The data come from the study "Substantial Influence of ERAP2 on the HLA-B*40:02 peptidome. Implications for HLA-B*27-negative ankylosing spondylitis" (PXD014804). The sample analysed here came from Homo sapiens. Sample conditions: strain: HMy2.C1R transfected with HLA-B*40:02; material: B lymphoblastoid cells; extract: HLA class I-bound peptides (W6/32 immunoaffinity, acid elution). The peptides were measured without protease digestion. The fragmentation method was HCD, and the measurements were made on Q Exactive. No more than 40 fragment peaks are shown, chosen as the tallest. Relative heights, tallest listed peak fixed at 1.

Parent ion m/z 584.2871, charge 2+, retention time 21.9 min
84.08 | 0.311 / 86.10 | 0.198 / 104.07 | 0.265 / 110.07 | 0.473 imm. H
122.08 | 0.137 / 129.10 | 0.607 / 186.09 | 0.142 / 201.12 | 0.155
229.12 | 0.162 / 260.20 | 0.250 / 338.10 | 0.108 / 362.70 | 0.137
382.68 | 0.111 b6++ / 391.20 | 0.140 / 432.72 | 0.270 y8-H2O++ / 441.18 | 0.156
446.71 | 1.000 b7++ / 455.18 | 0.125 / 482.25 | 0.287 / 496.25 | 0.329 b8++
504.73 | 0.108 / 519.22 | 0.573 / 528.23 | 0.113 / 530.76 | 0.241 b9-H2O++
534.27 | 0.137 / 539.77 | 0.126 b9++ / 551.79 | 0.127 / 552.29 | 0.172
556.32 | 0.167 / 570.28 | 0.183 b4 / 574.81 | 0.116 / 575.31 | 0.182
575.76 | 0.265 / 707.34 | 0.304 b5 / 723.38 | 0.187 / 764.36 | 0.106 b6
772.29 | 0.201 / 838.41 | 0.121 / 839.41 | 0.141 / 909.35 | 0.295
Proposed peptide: REHFHGQVSA
How sure: 0.99
Runners-up: -
Calculated monoisotopic mass: 1166.5581 Da
Error: +1.3 ppm
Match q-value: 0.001
Protein: Ras-related protein Rab-36 (RAB36, O95755)
Position in protein: 34-43
Precursor neutral mass: 1166.560 Da